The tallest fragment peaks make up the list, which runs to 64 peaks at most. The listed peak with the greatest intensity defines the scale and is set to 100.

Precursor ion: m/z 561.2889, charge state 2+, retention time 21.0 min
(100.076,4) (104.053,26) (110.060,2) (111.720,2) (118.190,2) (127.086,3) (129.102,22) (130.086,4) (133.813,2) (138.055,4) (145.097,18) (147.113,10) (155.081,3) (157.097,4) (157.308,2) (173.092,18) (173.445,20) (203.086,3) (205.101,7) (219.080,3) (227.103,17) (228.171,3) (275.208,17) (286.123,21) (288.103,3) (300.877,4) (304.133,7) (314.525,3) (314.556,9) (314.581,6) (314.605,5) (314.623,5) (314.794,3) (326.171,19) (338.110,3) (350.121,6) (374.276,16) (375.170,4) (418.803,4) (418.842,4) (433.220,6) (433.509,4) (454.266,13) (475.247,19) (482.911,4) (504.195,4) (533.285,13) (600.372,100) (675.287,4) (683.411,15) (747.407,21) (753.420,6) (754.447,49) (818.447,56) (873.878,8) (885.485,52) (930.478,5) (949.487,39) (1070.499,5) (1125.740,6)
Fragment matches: {"y1 +K": 147.113, "y2 +K": 275.208, "y3 +V": 374.276, "y5 +PE": 600.372, "y6 +M(ox)": 747.407, "y7 +A": 818.447, "y8 +M": 949.487, "y8^2+": 475.247, "b2 +AT": 173.092, "b3 +M": 304.133, "b4 +A": 375.170, "y1-H2O": 129.102, "y1-NH3": 130.086, "y6-CH4SO": 683.411, "y7-CH4SO": 754.447, "y8-CH4SO": 885.485, "b2-H2O": 155.081, "b3-H2O": 286.123, "b5-H2O": 504.195, "a2": 145.097, "internal MA": 203.086, "internal AM(ox)": 219.080, "internal PE": 227.103, "internal VK": 228.171, "internal PEV": 326.171, "internal MAM(ox)": 350.121, "internal PEVK": 454.266, "imm. M": 104.053}
First choice: ATMAM(ox)PEVKK - 99%
Modifications: oxidation on M5
Formula: C47H84N12O15S2
Calculated mass: 1120.5621 Da
Precursor mass error: +1.1 ppm
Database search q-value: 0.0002
Organism: Homo sapiens

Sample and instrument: Organism(s): Homo sapiens. Digestion: none; peptides measured without protease treatment. These spectra were measured on Orbitrap Fusion.